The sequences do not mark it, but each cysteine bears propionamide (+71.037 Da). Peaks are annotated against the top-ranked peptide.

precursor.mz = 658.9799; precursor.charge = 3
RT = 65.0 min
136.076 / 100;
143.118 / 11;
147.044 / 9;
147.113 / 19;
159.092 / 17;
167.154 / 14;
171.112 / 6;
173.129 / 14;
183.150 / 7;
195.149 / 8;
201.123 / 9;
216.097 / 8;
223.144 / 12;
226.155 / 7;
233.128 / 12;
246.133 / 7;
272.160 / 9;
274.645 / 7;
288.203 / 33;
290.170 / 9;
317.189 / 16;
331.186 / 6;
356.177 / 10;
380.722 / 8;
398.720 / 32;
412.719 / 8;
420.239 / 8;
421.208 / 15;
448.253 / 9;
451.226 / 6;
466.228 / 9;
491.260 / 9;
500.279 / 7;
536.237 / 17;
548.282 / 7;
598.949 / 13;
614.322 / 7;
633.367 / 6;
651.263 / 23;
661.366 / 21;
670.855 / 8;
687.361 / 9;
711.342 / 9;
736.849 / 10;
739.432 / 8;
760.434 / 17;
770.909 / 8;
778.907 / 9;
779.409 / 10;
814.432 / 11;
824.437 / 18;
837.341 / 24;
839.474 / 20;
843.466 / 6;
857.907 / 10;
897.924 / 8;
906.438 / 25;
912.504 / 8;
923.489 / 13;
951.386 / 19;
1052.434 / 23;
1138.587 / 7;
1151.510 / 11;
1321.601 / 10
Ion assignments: 147.11 y_1, 290.17 y_2, 421.21 y_3, 536.24 y_4, 651.26 y_5, 837.34 y_6, 951.39 y_7, 1052.43 y_8, 736.85 y_12++, 857.91 y_14++, 906.44 y_15++, 923.49 b_8, 1138.59 b_10, 272.16 y_2-H2O, 897.92 y_15-NH3++, 711.34 b_12-H2O++, 233.13 a_2, 143.12 int. GI-CO, 171.11 int. GI, 216.10 int. TN, 136.08 Y immonium, 159.09 W immonium
Peptide matches:
  YPIEHGIITNWDDME[Methyl]K (90%)
PTMs: methylation on E15; Precursor mass error: -0.7 ppm; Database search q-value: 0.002; Residues whose order the peaks leave open: I3-E4, H5-I8

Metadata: Source organism: Bos taurus. Experimental condition: strain: German Holstein; material: kidney cortex and medulla; medium: total mixed ration, 15% crude protein. Peptides were produced with trypsin as the protease. The mass spectrometer used for acquisition was Q Exactive HF.